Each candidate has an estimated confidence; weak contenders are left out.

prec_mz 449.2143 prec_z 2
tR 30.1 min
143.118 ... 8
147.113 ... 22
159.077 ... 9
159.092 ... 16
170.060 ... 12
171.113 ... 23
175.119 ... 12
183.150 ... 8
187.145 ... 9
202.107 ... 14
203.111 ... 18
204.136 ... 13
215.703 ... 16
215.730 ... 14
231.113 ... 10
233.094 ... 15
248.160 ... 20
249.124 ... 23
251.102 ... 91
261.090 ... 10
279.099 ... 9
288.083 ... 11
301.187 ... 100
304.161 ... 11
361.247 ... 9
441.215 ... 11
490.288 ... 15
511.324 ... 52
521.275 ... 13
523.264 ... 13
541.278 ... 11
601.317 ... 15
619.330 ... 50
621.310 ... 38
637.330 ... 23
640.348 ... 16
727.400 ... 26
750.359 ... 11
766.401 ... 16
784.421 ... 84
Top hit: DYEELTK
Posterior probability: 0.99
Lower-ranked matches: none close
PTMs: none
Formula: C39H60N8O16
Mass error: +1.5 ppm
Matched intensity: 27%
Backbone bonds with an ion: 5 of 6
Protein match: Protein sel-1 homolog 1 (SEL1L, F1MGJ5)
Position in protein: 103-109
Protein's organism: Bos taurus
Neutral mass: 896.414 Da
Peak identities: 251.102: a2, 619.330: y5, 147.113: y1, 248.160: y2, 490.288: y4, 601.317: y5-H2O, 261.090: b2-H2O, 361.247: y3, 279.099: b2
Likely co-fragmented peptide: IGSEPLPGK (2+, m/z 449.26): 171.113: b2, 204.136: y2, 301.187: y3, 511.324: y5, 727.400: y7, 784.421: y8

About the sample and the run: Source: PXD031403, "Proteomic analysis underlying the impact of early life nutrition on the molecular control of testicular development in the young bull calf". Organism: Bos taurus. The sample: material: testes parenchyma. The peptides result from digestion with trypsin. Precursors were fragmented using HCD; instrument: Q Exactive.